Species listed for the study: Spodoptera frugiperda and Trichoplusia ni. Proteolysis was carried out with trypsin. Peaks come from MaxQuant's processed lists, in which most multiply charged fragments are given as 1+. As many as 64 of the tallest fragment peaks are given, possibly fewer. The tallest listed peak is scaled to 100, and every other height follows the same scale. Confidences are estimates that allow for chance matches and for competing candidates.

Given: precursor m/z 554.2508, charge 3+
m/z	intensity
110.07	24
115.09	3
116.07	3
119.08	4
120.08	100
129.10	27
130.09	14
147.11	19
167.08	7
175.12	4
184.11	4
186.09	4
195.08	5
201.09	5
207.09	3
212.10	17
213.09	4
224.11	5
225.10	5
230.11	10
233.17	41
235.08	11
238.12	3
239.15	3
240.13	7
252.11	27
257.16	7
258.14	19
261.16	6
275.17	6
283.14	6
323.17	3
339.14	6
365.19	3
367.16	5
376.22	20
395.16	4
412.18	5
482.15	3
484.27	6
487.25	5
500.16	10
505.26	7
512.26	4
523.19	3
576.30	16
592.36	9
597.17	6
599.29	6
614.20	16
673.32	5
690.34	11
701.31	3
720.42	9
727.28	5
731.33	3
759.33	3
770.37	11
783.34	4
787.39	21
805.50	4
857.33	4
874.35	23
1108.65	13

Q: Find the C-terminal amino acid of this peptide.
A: Lysine, i.e. K.

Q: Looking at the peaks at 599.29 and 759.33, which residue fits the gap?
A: Spacing 160.04 -> cysteine (C) with carbamidomethylation, residue mass 160.03.

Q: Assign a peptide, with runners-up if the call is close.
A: FINHSC[+57.0215]DPNAETQK
Estimated confidence: 0.99
Not ruled out: none in contention

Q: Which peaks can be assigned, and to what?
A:
y1+: 147.11
y2+: 275.17
y3+: 376.22
y4+: 505.26
y5+: 576.30
y6+: 690.34
y7+: 787.39
b2+: 261.16
b4+: 512.26
b5+: 599.29
b6+: 759.33
b7+: 874.35
y1-H2O+: 129.10
y1-NH3+: 130.09
y2-H2O+: 257.16
y2-NH3+: 258.14
y4-H2O+: 487.25
y6-NH3+: 673.32
y7-NH3+: 770.37
b7-NH3+: 857.33
a2+: 233.17
a4+: 484.27
a6+: 731.33
internal PN-CO: 184.11
internal NA: 186.09
internal AE: 201.09
internal HS-H2O: 207.09
internal PN: 212.10
internal DP: 213.09
internal NH-CO: 224.11
internal HS: 225.10
internal TQ: 230.11
internal NH: 252.11
internal PNA: 283.14
internal NHS: 339.14
internal INH: 365.19
internal PNAE: 412.18
internal HSC[+57.0215]D: 500.16
imm. H: 110.07
imm. F: 120.08

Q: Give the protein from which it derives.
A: [histone H3]-lysine(36) N-trimethyltransferase (LOC118273203, A0A9R0ENN2, Spodoptera frugiperda), residues 674 to 687; the same sequence is also encoded elsewhere (other genes: 2).

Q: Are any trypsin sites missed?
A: No, none.

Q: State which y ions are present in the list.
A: y1, y2, y3, y4, y5, y6 and y7.

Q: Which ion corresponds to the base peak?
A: m/z 120.08 is assigned as imm. F, that is, the immonium ion of phenylalanine.